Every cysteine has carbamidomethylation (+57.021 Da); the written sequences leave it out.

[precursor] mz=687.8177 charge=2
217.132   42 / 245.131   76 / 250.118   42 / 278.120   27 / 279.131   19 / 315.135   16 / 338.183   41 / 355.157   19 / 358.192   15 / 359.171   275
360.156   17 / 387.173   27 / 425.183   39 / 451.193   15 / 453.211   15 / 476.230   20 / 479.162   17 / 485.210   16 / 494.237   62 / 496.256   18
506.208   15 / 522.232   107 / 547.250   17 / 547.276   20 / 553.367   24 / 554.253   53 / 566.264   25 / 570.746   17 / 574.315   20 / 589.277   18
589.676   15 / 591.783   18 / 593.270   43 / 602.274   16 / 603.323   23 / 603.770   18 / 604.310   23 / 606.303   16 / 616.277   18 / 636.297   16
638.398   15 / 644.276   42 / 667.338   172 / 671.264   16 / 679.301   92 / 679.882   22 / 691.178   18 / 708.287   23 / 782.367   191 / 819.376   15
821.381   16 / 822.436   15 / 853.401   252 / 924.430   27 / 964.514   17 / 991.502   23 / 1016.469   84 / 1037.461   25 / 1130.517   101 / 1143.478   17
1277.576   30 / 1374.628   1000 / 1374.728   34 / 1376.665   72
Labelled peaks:
| m/z | ion |
|---|---|
| 338.183 | y2 +YR |
| 453.211 | y3 +D |
| 554.253 | y4 +T |
| 667.338 | y5 +L |
| 782.367 | y6 +D |
| 853.401 | y7 +A |
| 1016.469 | y8 +Y |
| 1130.517 | y9 +N |
| 1277.576 | y10 +F |
| 245.131 | b2 +PF |
| 359.171 | b3 +N |
| 522.232 | b4 +Y |
| 593.270 | b5 +A |
| 708.287 | b6 +D |
| 821.381 | b7 +L |
| 1037.461 | b9 +TD |
| 217.132 | a2 |
| 494.237 | a4 |
| 679.301 | precursor-NH3++ |
| 1374.628 | precursor |
| 425.183 | internal-FNY |
Candidate: PFNYADLTDYR
Confidence in the match: near certain
Could also be: -
Chemical formula: C63H87N15O20 | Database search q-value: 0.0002 | Protein: Cupin 2 conserved barrel domain protein (Amuc_0914, B2UQL1) | Protein positions: 12-22 | Measured neutral mass: 1373.621 Da | Peptide ends: one end was not made by the enzyme

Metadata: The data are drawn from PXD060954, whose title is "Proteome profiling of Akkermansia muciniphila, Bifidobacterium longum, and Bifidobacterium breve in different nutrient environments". Material from Akkermansia muciniphila ATCC BAA-835 was analysed. Cell pellets lysed in 8 M urea, reduced, FASP alkylation and trypsin digestion, C18 ZipTip desalting; nanoElute C18 (25 cm Aurora) separation on a timsTOF Pro in positive DDA-PASEF mode; spectral counting (NSAF) quantification. Conditions of this sample: strain: ATCC BAA-835; treatment: monoculture; medium: BHI base medium; material: cell pellet; time: 24 h. Digestion was done with trypsin. Instrument used: timsTOF Pro.